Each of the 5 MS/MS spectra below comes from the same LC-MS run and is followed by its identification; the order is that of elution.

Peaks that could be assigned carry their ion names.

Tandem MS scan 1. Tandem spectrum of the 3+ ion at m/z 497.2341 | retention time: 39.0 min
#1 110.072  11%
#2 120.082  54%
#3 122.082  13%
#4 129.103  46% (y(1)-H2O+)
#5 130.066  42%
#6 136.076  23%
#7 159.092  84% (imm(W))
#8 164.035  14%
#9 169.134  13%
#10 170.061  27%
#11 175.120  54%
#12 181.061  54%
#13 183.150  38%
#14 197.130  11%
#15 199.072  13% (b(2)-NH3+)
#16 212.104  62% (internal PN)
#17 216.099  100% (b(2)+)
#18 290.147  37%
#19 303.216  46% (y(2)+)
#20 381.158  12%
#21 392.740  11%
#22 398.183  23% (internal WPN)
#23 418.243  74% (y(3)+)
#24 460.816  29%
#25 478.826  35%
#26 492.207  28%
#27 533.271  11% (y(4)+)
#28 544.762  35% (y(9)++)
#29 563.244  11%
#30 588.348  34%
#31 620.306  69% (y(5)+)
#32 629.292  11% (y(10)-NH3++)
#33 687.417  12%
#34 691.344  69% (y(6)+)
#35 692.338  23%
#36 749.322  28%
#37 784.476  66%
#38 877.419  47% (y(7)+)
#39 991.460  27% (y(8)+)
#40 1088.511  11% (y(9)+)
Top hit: SQWPNWASDDRK (very high)
Formula: C65H92N20O21 | Precursor error: +3.9 ppm | Intensity explained: 52% | Measured neutral mass: 1488.680 Da

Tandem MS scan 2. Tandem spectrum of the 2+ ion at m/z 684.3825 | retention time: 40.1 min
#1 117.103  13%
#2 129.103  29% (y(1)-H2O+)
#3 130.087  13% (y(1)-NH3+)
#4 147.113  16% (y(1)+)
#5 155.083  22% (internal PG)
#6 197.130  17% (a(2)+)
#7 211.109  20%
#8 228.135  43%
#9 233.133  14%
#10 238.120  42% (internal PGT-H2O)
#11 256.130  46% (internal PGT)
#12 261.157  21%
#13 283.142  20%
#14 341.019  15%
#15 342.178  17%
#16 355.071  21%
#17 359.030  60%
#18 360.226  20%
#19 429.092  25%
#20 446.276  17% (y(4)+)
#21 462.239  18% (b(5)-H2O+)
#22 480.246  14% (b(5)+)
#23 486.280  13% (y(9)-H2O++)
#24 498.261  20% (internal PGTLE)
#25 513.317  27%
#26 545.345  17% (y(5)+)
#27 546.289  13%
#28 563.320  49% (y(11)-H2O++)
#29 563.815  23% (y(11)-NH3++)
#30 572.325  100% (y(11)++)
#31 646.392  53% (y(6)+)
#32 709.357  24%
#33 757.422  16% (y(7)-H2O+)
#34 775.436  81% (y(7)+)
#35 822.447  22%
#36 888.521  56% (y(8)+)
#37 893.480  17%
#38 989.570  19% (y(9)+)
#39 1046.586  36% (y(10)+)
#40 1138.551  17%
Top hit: [-17.0265]-QLPGTLETVNGKK (very high)
Formula: C60H102N16O20 | Precursor error: +3.5 ppm | Intensity explained: 64% | Measured neutral mass: 1366.750 Da

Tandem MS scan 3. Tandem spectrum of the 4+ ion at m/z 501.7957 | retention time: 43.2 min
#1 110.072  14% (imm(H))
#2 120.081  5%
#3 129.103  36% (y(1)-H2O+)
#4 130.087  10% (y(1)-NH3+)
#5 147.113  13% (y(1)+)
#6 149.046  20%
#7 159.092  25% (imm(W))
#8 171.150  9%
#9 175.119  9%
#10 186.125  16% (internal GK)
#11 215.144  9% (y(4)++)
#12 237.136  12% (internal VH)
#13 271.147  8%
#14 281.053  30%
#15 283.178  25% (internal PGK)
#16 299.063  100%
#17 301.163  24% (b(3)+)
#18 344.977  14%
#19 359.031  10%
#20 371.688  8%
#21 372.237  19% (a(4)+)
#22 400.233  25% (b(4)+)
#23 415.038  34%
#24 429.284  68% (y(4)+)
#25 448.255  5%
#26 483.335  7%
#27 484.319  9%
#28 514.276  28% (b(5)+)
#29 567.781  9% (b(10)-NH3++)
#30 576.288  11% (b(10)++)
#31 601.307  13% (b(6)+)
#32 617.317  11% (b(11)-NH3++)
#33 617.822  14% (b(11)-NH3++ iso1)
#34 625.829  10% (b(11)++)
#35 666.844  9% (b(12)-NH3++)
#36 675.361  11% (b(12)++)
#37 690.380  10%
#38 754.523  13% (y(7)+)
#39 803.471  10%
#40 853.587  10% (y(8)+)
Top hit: RSGVNSWQVHVVLLPGKK (very high)
Formula: C91H150N28O23 | Precursor error: +5.4 ppm | Intensity explained: 60% | Measured neutral mass: 2003.154 Da

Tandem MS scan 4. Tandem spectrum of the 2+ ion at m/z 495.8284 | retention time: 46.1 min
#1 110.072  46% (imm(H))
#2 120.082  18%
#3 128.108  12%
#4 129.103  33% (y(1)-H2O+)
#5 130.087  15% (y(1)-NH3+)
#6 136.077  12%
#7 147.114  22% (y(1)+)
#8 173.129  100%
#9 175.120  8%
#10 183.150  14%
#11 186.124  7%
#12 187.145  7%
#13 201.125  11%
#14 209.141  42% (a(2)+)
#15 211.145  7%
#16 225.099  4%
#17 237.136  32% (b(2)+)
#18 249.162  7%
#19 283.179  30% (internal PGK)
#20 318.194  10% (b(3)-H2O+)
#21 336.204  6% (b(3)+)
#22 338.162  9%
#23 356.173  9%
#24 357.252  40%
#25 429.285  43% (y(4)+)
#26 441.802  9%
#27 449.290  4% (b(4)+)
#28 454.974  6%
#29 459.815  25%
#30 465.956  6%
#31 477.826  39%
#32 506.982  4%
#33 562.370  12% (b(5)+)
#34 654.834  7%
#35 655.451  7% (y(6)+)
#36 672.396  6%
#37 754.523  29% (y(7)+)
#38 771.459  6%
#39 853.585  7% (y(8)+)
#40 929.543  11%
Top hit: HVVLLPGKK (very high)
Formula: C47H83N13O10 | Precursor error: +3.7 ppm | Intensity explained: 47% | Measured neutral mass: 989.642 Da

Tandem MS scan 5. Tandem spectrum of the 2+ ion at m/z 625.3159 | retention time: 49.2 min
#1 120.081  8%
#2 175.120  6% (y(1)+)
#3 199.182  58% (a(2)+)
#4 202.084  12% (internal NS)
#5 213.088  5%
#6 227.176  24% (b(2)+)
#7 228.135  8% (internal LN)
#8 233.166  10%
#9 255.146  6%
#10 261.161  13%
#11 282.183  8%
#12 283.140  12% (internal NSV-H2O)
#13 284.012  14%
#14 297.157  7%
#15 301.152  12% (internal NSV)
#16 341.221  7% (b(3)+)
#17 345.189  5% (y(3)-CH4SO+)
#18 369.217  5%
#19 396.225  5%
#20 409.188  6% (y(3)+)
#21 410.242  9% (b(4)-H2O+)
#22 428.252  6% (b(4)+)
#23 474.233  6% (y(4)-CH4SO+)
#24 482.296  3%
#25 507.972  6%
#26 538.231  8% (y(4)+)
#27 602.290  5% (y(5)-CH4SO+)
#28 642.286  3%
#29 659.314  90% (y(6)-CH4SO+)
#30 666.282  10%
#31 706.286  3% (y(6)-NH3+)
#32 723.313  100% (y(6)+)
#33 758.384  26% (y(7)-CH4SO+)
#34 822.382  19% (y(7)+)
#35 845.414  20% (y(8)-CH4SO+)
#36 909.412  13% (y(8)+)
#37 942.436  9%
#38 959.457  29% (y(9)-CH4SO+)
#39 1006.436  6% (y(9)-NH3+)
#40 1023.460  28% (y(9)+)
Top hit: LLNSVGQEM[+15.9949]SR (very high)
Formula: C50H88N16O19S | Precursor error: +3.2 ppm | Intensity explained: 82% | Measured neutral mass: 1248.617 Da

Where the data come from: Organism of origin: Homo sapiens. The data were collected using HCD fragmentation.